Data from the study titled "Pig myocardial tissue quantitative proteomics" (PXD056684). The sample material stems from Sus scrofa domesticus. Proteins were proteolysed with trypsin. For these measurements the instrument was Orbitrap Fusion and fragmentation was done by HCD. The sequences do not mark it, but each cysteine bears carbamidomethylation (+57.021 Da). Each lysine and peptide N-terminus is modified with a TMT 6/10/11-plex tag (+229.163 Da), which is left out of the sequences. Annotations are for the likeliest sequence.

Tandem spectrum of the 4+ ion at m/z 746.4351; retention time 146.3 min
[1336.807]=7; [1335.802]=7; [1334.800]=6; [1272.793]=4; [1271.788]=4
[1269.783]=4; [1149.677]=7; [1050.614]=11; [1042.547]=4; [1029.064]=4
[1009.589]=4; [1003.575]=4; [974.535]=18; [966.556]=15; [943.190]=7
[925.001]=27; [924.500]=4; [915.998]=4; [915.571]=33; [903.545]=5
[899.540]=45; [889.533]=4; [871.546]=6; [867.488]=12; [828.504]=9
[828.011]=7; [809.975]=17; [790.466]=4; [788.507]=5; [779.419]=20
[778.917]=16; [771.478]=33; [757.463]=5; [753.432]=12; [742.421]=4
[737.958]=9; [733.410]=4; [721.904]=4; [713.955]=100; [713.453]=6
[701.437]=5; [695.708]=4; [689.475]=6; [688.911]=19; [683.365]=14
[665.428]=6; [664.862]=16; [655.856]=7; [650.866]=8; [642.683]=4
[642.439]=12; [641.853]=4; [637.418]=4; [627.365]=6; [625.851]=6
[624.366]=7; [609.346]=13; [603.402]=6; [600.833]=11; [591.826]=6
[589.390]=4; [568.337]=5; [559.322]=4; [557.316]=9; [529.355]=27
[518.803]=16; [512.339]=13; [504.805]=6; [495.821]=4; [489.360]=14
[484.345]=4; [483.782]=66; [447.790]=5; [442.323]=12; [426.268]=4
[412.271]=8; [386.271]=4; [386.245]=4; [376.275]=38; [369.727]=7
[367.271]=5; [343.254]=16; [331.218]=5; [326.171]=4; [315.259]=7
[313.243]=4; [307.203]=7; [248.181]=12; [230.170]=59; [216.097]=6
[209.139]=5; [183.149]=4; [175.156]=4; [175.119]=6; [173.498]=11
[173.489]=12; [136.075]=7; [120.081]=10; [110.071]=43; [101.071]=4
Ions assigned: 376.28 = y1 +K | 489.36 = y2 +L | 689.48 = y4 +SI | 915.57 = y6 +PE | 665.43 = y8 2+ +GK | 713.96 = y9 2+ +P | 828.01 = y11 2+ +ID | 386.27 = b1 +R | 369.73 = b5 2+ | 426.27 = b6 2+ +I | 966.56 = b7 +D | 483.78 = b7 2+ | 557.32 = b8 2+ +F | 600.83 = b9 2+ +S | 664.86 = b10 2+ +Q | 778.92 = b12 2+ +ID | 624.37 = b4-NH3 | 591.83 = b9-H2O 2+ | 655.86 = b10-H2O 2+ | 326.17 = int PID | 512.34 = int PGK | 627.37 = int DPGK | 101.07 = immonium Q | 120.08 = immonium F | 230.17 = whole tag | 779.42 = b12 2+ M+1
Suggested sequence: RPSAPIDFSQIDPGKPESILK (99%)
Chemical formula: C127[13C]12H227N30[15N]3O38; Monoisotopic mass: 2981.7158 Da; Matched intensity: 43%; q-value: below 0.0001